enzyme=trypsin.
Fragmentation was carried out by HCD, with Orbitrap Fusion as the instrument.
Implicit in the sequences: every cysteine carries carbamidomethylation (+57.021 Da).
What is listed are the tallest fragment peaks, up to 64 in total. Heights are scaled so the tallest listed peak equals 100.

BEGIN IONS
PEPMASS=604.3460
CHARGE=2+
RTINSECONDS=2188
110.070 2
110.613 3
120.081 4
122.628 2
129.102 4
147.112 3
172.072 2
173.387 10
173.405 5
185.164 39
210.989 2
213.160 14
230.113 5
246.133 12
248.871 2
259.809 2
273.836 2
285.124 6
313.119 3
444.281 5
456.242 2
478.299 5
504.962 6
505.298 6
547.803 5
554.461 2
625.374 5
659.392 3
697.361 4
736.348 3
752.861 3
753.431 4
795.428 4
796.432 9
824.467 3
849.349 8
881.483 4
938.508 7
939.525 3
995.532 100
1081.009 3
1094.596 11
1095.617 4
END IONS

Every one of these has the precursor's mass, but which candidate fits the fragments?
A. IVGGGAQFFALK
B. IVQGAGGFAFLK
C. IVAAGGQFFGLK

A
b and y ions matched to peaks: 11 for A, 7 for B and 6 for C.

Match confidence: 99%
Labelled peaks:
y1: 147.112
y4: 478.299
y5: 625.374
y6: 753.431
y7: 824.467
y8: 881.483
y9: 938.508
y10: 995.532
y11: 1094.596
y11(2+): 547.803
b2: 213.160
y1-H2O: 129.102
a2: 185.164
internal GGG: 172.072
immonium F: 120.081